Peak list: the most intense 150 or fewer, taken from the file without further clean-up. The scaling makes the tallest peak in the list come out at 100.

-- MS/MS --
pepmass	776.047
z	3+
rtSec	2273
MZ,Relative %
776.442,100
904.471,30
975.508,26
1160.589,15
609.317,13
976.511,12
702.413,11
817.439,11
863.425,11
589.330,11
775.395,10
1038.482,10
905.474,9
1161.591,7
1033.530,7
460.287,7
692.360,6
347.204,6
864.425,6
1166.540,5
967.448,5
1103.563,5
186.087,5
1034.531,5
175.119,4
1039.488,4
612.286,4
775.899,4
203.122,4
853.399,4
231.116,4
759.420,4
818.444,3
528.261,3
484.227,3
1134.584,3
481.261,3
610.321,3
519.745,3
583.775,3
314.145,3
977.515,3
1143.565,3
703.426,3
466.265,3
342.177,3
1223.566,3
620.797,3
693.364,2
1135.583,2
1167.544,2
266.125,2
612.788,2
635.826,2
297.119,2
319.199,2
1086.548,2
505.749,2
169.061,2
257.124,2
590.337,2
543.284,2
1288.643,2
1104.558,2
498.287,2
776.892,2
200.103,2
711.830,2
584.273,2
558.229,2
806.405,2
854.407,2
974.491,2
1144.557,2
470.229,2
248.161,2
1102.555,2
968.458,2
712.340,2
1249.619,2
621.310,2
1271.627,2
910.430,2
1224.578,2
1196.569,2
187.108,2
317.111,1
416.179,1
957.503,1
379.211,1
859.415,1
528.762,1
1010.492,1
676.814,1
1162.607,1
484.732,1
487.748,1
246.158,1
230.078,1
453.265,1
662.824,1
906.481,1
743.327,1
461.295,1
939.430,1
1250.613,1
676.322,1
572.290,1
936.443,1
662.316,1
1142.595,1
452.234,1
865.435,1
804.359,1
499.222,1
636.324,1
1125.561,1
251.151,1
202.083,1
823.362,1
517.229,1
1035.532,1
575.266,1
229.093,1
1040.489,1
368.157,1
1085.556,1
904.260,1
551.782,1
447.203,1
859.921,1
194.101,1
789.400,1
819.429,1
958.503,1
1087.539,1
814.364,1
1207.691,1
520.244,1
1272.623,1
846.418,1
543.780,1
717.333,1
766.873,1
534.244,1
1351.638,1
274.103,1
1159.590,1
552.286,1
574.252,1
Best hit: VMIHQPM[+15.9949]GGAQGQASDIEITAR
Confidence in the match: very strong
Mods: oxidation on M7
Monoisotopic mass: 2325.1206 Da
Bonds covered: 18 of 21
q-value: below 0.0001
Observed mass: 2325.119 Da
What each peak is: y1 = 175.119, int. QG = 186.087, int. AQ = 200.103, a2 = 203.122, b2 = 231.116, y2 = 246.158, int. IH = 251.151, int. GAQ = 257.124, int. HQ = 266.125, int. ASD = 274.103, int. QGQ = 314.145, y3 = 347.204, int. IHQ = 379.211, b8-NH3^2+ = 447.203, a4 = 453.265, y4 = 460.287, y4 isotope = 461.295, b4 = 481.261, b9^2+ = 484.227, b9^2+ isotope = 484.732, b10^2+ = 519.745, b10^2+ isotope = 520.244, y10-H2O^2+ = 543.284, int. PM[+15.9949]GGAQ = 558.229, y11-NH3^2+ = 572.290, b11-NH3^2+ = 575.266, b11^2+ = 583.775, b11^2+ isotope = 584.273, y5 = 589.330, y5 isotope = 590.337, b5 = 609.317, b5 isotope = 610.321, b12^2+ = 612.286, b12^2+ isotope = 612.788, y12-H2O^2+ = 635.826, y12-H2O^2+ isotope = 636.324, y6 = 702.413, b14^2+ = 711.830, y7 = 817.439, y7 isotope = 818.444, b7 = 853.399, b7 isotope = 854.407, y17^2+ = 859.415, y17^2+ isotope = 859.921, y8 = 904.471, y8 isotope = 905.474, y8 2nd isotope = 906.481, b8 = 910.430, y9-H2O = 957.503, y9-H2O isotope = 958.503, b9 = 967.448, b9 isotope = 968.458, b10-CH4SO = 974.491, y9 = 975.508, y9 isotope = 976.511, y9 2nd isotope = 977.515, a10 = 1010.492, b10 = 1038.482, b10 isotope = 1039.488, b10 2nd isotope = 1040.489, y10-H2O = 1085.556, y10-NH3 = 1086.548, y10 = 1103.563, y10 isotope = 1104.558, y11-NH3 = 1143.565, y11 = 1160.589, y11 isotope = 1161.591, b11 = 1166.540, b11 isotope = 1167.544, b12 = 1223.566, b12 isotope = 1224.578, y12-NH3 = 1271.627, y12-NH3 isotope = 1272.623, y12 = 1288.643

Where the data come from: This sample is of Maribacter sp. MAR_2009_72 origin. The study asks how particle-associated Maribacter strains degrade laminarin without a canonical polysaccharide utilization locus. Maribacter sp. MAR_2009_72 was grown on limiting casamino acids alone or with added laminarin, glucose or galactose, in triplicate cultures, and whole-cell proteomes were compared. For digestion, trypsin was used. Data were collected with HCD fragmentation on Q Exactive HF.